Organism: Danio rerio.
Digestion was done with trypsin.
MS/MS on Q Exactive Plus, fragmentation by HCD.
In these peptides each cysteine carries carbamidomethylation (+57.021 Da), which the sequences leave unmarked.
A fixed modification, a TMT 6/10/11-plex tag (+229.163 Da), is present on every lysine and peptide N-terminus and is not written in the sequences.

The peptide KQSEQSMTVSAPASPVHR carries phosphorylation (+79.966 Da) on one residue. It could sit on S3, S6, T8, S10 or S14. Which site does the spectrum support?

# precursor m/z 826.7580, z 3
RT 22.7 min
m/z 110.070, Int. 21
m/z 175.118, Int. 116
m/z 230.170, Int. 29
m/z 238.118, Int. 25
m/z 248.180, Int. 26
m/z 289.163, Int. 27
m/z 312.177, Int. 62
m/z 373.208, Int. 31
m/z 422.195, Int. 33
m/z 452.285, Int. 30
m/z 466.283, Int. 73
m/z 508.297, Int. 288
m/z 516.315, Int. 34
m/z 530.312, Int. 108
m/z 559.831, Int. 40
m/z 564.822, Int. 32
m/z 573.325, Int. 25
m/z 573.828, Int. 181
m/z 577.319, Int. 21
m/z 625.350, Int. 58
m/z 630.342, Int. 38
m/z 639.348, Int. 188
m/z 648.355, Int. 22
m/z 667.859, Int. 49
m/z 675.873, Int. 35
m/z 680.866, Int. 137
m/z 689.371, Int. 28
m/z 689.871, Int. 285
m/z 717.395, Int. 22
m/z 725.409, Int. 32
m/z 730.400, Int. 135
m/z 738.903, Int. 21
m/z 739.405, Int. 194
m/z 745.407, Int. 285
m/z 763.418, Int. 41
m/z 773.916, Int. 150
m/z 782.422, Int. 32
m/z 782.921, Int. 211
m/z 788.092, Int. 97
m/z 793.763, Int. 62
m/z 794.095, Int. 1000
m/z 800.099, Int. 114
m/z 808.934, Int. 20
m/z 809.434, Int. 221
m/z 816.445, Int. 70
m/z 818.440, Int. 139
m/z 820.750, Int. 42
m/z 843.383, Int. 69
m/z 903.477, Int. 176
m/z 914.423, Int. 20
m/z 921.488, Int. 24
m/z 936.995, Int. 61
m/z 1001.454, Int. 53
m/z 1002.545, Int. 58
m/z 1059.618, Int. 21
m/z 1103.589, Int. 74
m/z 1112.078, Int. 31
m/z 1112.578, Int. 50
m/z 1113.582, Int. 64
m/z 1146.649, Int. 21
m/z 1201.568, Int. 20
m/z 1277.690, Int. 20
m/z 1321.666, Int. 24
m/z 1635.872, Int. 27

On the basis of b10^2 at 782.921, b11^2 at 818.440 and y7 at 843.383, the site that fits is S14, not S10. For b8^2 at 689.871, b9^2 at 739.405 and b10^2 at 782.921, S14 gives a match and placement on T8 gives none. On the basis of b8^2 at 689.871, b9^2 at 739.405 and b10^2 at 782.921, the site that fits is S14, not S6. S14 is the modified position, so the peptide reads KQSEQSMTVSAPAS[+79.9663]PVHR.

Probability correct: 0.99
Peak annotations: 110.07 immonium H, 175.12 y1, 230.17 tag ion, 289.16 y5-98^2, 312.18 y2, 373.21 y7-98^2, 422.20 y7^2, 466.28 b4^2, 508.30 y4, 530.31 b5^2, 564.82 b6-18^2, 573.83 b6^2, 577.32 y5-98, 630.34 b7-18^2, 639.35 b7^2, 648.36 y6-98, 680.87 b8-18^2, 689.87 b8^2, 730.40 b9-18^2, 739.41 b9^2, 745.41 y7-98, 773.92 b10-18^2, 782.92 b10^2, 794.10 p-98^3, 809.43 b11-18^2, 816.45 y8-98, 818.44 b11^2, 820.75 p-18^3, 843.38 y7, 903.48 y9-98, 914.42 y8, 937.00 b14-98^2, 1001.45 y9, 1002.55 y10-98, 1059.62 b5, 1103.59 y11-98, 1146.65 b6, 1201.57 y11, 1277.69 b7, 1321.67 y13-98, 1635.87 b11